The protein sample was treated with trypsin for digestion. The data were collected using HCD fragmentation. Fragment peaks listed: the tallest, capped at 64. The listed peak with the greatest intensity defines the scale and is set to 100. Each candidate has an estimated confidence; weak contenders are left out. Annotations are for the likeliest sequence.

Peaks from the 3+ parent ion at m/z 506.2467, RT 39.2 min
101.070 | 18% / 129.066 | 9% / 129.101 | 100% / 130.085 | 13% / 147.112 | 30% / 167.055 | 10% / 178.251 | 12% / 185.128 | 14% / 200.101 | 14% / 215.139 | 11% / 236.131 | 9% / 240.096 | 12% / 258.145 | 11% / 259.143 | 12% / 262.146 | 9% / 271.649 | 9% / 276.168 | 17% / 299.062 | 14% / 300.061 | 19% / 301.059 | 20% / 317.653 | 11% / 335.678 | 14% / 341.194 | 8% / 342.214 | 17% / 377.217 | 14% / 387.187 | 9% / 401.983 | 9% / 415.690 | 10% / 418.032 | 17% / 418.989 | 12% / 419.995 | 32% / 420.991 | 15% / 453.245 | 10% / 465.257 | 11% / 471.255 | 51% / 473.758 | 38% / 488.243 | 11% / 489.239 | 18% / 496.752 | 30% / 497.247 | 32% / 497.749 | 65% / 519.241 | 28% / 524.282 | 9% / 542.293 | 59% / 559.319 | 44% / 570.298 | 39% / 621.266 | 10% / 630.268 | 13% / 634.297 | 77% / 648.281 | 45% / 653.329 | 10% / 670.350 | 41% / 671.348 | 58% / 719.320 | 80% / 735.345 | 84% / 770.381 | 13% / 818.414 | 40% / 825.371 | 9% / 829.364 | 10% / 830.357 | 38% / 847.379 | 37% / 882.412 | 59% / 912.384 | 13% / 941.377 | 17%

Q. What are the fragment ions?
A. 147.112 y1, 519.241 y4, 648.281 y5, 719.320 y6, 847.379 y7, 342.214 b4, 471.255 b5, 236.131 b5 2+, 542.293 b6, 271.649 b6 2+, 670.350 b7, 335.678 b7 2+, 129.101 y1-H2O, 130.085 y1-NH3, 258.145 y2-H2O, 387.187 y3-H2O, 630.268 y5-H2O, 829.364 y7-H2O, 830.357 y7-NH3, 453.245 b5-H2O, 524.282 b6-H2O, 653.329 b7-NH3, 101.070 immonium Q

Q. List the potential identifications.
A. KGGVEAQQAENEEK [very high, 99%]

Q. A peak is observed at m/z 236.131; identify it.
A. m/z 236.131 is labelled b5 2+, which refers to the first 5 residues (KGGVE), charge 2+.

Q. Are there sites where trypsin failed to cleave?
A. 1 left uncut: after K1.